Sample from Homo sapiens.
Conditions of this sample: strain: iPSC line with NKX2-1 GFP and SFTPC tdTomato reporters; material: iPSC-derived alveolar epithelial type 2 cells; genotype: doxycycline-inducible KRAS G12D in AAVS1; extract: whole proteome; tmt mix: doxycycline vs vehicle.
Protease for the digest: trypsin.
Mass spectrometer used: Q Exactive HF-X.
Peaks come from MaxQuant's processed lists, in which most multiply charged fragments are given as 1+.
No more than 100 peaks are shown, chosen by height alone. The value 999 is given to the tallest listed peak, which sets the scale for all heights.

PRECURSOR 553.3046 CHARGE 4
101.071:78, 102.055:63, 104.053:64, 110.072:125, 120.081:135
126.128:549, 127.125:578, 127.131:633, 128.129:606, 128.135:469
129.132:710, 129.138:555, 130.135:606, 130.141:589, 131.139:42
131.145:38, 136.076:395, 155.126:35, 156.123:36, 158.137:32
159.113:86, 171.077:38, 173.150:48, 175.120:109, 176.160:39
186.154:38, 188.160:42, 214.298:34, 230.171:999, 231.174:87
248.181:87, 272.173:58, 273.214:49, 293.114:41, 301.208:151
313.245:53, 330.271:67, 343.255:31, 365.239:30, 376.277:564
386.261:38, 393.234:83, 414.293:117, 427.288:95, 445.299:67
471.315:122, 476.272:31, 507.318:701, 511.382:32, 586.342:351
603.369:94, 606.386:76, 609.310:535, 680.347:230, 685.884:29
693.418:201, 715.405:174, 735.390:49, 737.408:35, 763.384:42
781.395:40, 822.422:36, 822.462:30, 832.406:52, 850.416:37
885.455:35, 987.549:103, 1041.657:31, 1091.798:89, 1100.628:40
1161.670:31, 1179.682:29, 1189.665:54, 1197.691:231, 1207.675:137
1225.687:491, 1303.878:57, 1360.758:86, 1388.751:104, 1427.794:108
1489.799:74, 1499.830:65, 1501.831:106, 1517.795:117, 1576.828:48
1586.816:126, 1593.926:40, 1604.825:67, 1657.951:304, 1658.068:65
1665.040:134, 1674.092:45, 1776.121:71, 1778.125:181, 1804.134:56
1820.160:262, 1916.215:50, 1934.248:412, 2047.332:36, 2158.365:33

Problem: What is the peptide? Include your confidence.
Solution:
- (+229.16)-YTDATSK(+229.16)YESVMK(+229.16): 99%

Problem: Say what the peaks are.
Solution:
mz,ion
230.171,intact tag
129.132,reporter
507.318,y2
127.131,reporter
130.135,reporter
128.129,reporter
130.141,reporter
127.125,reporter
376.277,y1
129.138,reporter
126.128,reporter
609.310,b3
1225.687,b7
128.135,reporter
136.076,imm Y
1197.691,a7
680.347,b4
693.418,y4
715.405,y8^2+
1207.675,b7-H2O
1586.816,b10-H2O
1517.795,b9
1388.751,b8
231.174,intact tag isotope
1360.758,a8
393.234,b1
606.386,y3
1489.799,a9
1604.825,b10
104.053,imm M
102.055,imm E
1576.828,a10
763.384,b5-H2O
131.139,reporter
781.395,b5
131.145,reporter
850.416,b6-H2O
737.408,precursor^3+
476.272,b2-H2O
365.239,a1
822.462,y5

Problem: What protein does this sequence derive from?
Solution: DnaJ homolog subfamily C member 3 (DNAJC3, Q13217), residues 284 to 296.

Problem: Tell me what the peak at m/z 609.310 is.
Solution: m/z 609.310 is labelled b3, which refers to the first 3 residues (YTD), charge 1+.

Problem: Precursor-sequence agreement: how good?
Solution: The error is -0.7 ppm, given a calculated m/z of 553.3050.